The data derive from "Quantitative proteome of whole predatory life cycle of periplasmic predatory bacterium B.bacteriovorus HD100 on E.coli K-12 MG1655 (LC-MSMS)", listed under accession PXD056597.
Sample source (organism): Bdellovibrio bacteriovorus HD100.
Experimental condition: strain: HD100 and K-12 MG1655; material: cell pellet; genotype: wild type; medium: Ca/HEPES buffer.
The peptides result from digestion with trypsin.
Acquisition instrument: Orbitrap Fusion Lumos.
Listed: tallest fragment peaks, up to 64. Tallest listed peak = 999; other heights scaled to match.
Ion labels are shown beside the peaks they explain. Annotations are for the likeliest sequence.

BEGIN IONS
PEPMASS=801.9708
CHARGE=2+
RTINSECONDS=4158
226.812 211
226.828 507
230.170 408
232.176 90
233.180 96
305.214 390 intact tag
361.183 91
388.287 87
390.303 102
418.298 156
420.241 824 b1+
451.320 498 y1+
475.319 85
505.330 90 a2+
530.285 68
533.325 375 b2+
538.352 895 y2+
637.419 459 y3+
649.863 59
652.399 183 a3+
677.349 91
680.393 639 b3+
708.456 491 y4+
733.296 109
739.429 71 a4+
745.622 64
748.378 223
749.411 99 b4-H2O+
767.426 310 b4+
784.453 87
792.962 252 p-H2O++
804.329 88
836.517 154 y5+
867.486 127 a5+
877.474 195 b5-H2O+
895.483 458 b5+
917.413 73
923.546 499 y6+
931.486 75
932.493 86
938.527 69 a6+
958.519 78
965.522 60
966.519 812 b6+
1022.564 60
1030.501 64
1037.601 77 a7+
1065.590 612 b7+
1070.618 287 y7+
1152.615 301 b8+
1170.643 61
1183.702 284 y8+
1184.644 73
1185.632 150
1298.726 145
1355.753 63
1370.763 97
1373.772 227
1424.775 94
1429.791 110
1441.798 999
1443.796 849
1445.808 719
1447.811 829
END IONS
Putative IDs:
1. (tmtpro)-DLFSQAVSK(tmtpro) (prob. 99%)
Monoisotopic mass: 1601.9274 Da
Precursor mass error: -0.2 ppm
From protein: Crp/Fnr family transcriptional regulator (Bd1300, Q6MNF7)
Location: 5-13